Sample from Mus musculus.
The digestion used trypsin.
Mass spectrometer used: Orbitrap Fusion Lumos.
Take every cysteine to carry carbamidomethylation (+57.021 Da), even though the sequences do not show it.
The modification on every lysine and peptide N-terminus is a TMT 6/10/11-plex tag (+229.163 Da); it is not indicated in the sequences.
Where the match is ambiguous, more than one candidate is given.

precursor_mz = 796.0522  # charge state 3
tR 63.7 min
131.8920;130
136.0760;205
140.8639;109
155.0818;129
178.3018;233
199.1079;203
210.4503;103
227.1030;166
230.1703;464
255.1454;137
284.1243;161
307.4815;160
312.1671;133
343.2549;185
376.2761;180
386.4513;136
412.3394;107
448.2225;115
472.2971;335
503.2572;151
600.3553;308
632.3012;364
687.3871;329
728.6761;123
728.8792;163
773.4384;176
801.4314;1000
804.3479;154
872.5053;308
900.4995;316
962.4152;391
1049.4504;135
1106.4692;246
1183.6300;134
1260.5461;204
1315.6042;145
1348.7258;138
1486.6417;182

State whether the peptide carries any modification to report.
Nope.

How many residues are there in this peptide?
Its length is 22 residues.

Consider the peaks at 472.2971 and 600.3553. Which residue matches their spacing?
With a residue mass of 128.0586, glutamine (Q) matches the gap of 128.0582.

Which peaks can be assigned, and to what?
155.08 int. GP | 199.11 int. PE-CO | 227.10 int. PE | 230.17 whole tag | 255.15 y2-NH3 | 284.12 int. PEG | 312.17 y3-NH3 | 343.25 b1 | 472.30 b2 | 503.26 y5 | 600.36 b3 | 632.30 y6 | 687.39 b4 | 773.44 a5 | 801.43 b5 | 804.35 y8 | 872.51 a6 | 900.50 b6 | 962.42 y10 | 1049.45 y11 | 1106.47 y12 | 1260.55 y14 | 1486.64 y16

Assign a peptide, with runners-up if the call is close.
LEQSNVPEGPGSGTGDESSGPR 99%

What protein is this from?
Spectrin beta chain (Sptbn2, Q68FG2), residues 2158 to 2179.

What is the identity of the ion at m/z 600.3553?
The identity of the m/z 600.3553 peak is b3: the first 3 residues (LEQ), charge 1+.